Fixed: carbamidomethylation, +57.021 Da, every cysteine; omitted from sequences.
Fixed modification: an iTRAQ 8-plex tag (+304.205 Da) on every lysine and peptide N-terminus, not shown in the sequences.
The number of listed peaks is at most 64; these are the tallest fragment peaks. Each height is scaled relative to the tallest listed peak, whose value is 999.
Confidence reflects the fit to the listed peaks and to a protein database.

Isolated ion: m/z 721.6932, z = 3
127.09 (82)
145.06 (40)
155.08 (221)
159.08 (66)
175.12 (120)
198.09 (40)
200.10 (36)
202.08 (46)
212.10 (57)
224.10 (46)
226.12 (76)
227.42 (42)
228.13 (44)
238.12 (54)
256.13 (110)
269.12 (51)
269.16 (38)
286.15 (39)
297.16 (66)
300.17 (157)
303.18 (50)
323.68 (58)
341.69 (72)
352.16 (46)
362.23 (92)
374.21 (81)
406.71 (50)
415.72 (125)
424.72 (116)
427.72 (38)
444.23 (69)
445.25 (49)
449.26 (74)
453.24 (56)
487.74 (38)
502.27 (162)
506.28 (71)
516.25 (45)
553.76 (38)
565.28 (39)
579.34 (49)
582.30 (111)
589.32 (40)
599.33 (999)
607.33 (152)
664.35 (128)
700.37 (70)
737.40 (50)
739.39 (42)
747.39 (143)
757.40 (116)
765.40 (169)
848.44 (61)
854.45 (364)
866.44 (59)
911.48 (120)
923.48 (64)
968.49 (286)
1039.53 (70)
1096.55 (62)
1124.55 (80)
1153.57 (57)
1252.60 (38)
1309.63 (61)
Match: GSGTGTTGSGGAGGPGTPGAAQR (almost certain, 99%)
Elemental formula: C79[13C]7H143N30[15N]O34
Theoretical neutral mass: 2162.0619 Da
Explained intensity: 85%
Cleavages seen: 22 of 22
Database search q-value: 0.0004
Measured neutral mass: 2162.058 Da
Order not fixed by the main ion series: none
Assigned peaks:
127.09	int(GP-CO)
145.06	int(SG)
155.08	int(GP)
159.08	int(GT)
175.12	y1
200.10	int(AQ)
202.08	int(GSG)
212.10	int(GGP)
226.12	int(PGA)
238.12	int(PGT-H2O)
256.13	int(PGT)
269.12	int(GGPG)
286.15	y2-NH3
297.16	int(PGAA)
300.17	y6^2+
303.18	y2
341.69	y7-H2O^2+
362.23	b1
374.21	y3
427.72	y9^2+
445.25	y4
449.26	b2
502.27	y5
506.28	b3
579.34	a4
582.30	y6-NH3
589.32	b4-H2O
599.33	y6
607.33	b4
664.35	b5
700.37	y7
739.39	y8-H2O
747.39	b6-H2O
757.40	y8
765.40	b6
848.44	b7-H2O
854.45	y9
866.44	b7
911.48	y10
923.48	b8
968.49	y11
1039.53	y12
1096.55	y13
1124.55	b11
1153.57	y14
1252.60	b13
1309.63	b14

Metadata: The sample was sourced from Capra hircus. Conditions of this sample: strain: Anhui white goat; material: ovary; itraq mix: prepubertal and pubertal ovaries. Proteins were proteolysed with trypsin. Source instrument: Q Exactive HF.